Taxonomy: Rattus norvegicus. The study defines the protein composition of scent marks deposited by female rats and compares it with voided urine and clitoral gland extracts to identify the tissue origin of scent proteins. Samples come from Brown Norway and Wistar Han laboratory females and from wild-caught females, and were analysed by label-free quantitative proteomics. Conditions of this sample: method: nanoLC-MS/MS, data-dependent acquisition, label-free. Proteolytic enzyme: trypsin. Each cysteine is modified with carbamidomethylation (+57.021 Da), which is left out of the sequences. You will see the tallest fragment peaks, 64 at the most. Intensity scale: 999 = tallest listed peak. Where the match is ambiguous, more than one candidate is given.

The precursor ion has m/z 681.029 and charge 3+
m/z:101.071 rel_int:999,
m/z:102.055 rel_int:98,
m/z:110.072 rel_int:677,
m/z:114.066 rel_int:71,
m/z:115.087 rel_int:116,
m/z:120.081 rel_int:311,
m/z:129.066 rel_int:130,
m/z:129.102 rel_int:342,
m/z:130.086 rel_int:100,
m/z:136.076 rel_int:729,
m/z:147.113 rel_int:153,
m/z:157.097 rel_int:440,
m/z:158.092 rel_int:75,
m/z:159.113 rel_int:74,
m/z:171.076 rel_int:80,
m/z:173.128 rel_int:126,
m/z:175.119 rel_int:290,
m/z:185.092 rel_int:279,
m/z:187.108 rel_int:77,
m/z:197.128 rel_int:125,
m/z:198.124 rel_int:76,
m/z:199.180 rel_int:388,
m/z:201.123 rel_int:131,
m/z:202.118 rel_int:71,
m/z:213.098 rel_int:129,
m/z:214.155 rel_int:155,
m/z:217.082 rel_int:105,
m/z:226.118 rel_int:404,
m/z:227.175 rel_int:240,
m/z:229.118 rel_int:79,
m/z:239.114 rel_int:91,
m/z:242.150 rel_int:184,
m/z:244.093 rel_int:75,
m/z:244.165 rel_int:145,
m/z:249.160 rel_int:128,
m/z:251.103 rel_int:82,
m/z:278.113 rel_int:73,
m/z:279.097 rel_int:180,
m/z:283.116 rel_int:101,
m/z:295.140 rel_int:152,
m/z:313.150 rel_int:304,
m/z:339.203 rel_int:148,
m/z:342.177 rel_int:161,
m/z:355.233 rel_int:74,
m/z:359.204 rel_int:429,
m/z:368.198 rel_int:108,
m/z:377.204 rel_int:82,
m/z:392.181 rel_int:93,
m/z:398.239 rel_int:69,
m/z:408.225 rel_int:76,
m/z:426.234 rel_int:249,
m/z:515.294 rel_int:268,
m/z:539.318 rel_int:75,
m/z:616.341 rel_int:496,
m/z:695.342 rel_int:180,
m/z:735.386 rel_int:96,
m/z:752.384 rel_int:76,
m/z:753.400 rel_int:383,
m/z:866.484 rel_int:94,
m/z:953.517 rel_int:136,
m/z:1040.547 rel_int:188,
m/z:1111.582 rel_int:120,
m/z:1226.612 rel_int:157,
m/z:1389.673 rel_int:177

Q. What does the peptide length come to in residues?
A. Length: 19 residues.

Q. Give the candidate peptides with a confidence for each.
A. SPQLLIYDASSLHTGVPSR
Probability correct: 99%
Close rivals: nothing close

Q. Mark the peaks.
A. 101.071 is Q immonium, 110.072 is H immonium, 136.076 is Y immonium, 157.097 is a2, 158.092 is y1-NH3, 173.128 is int(SL-CO), 175.119 is y1, 185.092 is b2, 197.128 is int(VP), 198.124 is int(PQ-CO), 199.180 is int(LL-CO), 201.123 is int(SL), 214.155 is int(QL-CO), 226.118 is int(PQ), 227.175 is int(LL), 239.114 is int(HT), 242.150 is int(QL), 251.103 is int(YD-CO), 279.097 is int(YD), 295.140 is b3-H2O, 313.150 is b3, 339.203 is int(PQL), 342.177 is y3-NH3, 355.233 is int(QLL), 359.204 is y3, 368.198 is y7-H2O²⁺, 377.204 is y7²⁺, 392.181 is int(IYD), 398.239 is a4, 408.225 is b4-H2O, 426.234 is b4, 515.294 is y5, 539.318 is b5, 616.341 is y6, 695.342 is y13²⁺, 735.386 is y7-H2O, 753.400 is y7, 866.484 is y8, 953.517 is y9, 1040.547 is y10, 1111.582 is y11, 1226.612 is y12, 1389.673 is y13